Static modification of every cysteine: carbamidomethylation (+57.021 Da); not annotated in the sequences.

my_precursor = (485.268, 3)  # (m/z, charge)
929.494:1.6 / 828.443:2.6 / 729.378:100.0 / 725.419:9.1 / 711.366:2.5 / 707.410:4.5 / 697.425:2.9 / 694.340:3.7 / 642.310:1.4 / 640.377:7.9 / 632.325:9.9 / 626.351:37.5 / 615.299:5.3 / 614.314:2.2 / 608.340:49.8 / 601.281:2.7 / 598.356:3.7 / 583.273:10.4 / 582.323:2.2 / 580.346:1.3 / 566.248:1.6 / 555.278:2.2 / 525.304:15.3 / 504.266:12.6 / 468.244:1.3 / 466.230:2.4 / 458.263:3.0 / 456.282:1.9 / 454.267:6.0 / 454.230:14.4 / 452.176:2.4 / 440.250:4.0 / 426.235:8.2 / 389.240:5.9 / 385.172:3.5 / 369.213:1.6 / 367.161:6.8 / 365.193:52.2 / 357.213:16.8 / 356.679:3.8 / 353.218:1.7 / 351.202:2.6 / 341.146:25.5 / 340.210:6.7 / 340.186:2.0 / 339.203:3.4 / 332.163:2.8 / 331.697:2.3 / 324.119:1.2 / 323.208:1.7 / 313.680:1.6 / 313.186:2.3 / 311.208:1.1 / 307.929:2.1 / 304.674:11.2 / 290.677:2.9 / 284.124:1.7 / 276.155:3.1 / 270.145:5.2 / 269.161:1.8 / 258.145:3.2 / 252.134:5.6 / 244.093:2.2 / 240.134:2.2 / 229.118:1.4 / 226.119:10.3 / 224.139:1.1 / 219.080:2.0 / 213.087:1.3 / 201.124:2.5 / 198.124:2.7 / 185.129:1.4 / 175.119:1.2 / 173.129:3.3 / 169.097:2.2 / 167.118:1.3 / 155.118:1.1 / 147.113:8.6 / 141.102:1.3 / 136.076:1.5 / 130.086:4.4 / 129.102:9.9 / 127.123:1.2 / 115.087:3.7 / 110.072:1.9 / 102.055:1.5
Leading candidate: KLDPATVPQDIEK (confident)
Molecular formula: C64H108N16O22 | Calculated mass: 1452.7824 Da | Explained intensity: 84% | Taxon: Synechocystis sp.
Fragment annotation:
ion	m/z
immonium E	102.06
y1-H2O	129.10
y1-NH3	130.09
internal PA-CO	141.10
y1	147.11
internal PA	169.10
internal TV-CO	173.13
internal PQ-CO	198.12
internal TV	201.12
internal DP	213.09
internal PQ	226.12
internal LD	229.12
internal QD	244.09
internal PAT-H2O	252.13
y2-H2O	258.15
internal PAT	270.15
y2	276.16
internal DPA	284.12
b6-H2O(2+)	304.67
b6(2+)	313.68
b3-H2O	339.20
b3-NH3	340.19
internal PQD	341.15
y6-NH3(2+)	356.68
b3	357.21
y6(2+)	365.19
internal PATV	369.21
internal DPAT	385.17
y3	389.24
internal TVPQ	426.24
internal PQDI	454.23
b4	454.27
y4	504.27
b5	525.30
internal PQDIE	583.27
a6	598.36
b6-H2O	608.34
y5-H2O	614.31
y5-NH3	615.30
b6	626.35
y5	632.33
a7	697.43
b7-H2O	707.41
y6-H2O	711.37
b7	725.42
y6	729.38
y7	828.44
y8	929.49

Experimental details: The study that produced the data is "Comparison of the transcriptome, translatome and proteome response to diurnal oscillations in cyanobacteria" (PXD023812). Source species: Synechocystis sp. PCC 6803 substr. GT-I. Conditions of this sample: strain: PCC 6803 substrain GT-I; material: cells; medium: BG-11; setting: turbidostat photobioreactor, artificial day-night light regime, 7% CO2. Digestion: trypsin. Acquisition details: instrument Q Exactive HF, fragmentation HCD.